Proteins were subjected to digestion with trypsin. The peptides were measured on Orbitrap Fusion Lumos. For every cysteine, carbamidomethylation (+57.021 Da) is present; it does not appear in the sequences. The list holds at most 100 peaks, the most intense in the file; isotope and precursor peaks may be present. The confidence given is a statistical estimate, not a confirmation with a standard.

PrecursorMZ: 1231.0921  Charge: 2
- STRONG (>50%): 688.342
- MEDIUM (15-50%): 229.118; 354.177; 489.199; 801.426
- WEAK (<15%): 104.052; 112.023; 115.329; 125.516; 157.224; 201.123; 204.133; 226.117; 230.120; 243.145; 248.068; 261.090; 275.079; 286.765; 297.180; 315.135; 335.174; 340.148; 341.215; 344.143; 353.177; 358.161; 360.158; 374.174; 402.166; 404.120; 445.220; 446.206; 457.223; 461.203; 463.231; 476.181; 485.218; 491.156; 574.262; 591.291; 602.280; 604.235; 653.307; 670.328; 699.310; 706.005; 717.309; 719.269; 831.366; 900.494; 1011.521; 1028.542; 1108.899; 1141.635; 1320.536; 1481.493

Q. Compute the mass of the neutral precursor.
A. By the relation M = (m/z − 1.00728) × 2, M is 2460.170 Da.

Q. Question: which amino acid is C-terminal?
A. Lysine, written K.

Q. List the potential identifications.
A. DLMELDISCNEIQVLPQQMGK, very high

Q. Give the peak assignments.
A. 104.052 [imm M], 201.123 [a2], 204.133 [y2], 226.117 [internal PQ], 229.118 [b2], 230.120 [b2 isotope], 248.068 [internal SC], 261.090 [internal ME], 275.079 [internal CN], 335.174 [y3], 340.148 [internal ELD-H2O], 341.215 [internal IQV], 354.177 [internal PQQ], 358.161 [internal ELD], 360.158 [b3], 374.174 [internal LME], 404.120 [internal CNE], 445.220 [y4-H2O], 446.206 [y4-NH3], 461.203 [a4], 463.231 [y4], 476.181 [internal DISC], 485.218 [internal PQQM], 489.199 [b4], 491.156 [internal SCNE], 574.262 [y5-NH3], 591.291 [y5], 602.280 [b5], 688.342 [y6], 717.309 [b6], 801.426 [y7], 900.494 [y8], 1011.521 [y9-NH3], 1028.542 [y9], 1141.635 [y10], 1320.536 [b11]

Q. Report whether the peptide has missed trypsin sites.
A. None.

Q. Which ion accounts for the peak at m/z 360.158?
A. The annotation at m/z 360.158 is b3, which stands for the first 3 residues (DLM), charge 1+.